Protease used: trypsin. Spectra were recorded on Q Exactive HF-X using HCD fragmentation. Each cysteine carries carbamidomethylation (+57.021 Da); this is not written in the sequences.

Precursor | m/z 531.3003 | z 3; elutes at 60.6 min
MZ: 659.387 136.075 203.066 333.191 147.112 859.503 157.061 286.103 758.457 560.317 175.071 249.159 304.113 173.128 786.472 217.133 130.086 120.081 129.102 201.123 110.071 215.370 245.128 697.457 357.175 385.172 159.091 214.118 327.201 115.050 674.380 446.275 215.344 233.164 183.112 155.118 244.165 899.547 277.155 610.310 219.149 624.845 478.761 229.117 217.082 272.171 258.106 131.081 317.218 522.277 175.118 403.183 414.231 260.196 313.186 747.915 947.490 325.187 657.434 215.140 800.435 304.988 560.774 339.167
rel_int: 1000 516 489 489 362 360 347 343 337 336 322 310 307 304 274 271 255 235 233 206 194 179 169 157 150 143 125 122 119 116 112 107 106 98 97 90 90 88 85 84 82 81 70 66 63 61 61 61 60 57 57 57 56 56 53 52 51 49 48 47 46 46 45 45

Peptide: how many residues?
A total of 14 residues.

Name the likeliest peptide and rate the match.
1. PFVEEGVHPQVIIK, 99%

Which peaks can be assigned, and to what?
110.071 imm. H; 120.081 imm. F; 129.102 y1-H2O; 130.086 y1-NH3; 147.112 y1; 217.133 a2; 245.128 b2; 260.196 y2; 560.774 b10^2; 610.310 b11^2; 624.845 y11^2; 674.380 y12^2; 697.457 y6; 747.915 y13^2

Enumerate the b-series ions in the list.
b2, b10 and b11.

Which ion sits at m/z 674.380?
The signal at m/z 674.380 is annotated y12^2: the last 12 residues (VEEGVHPQVIIK), charge 2+.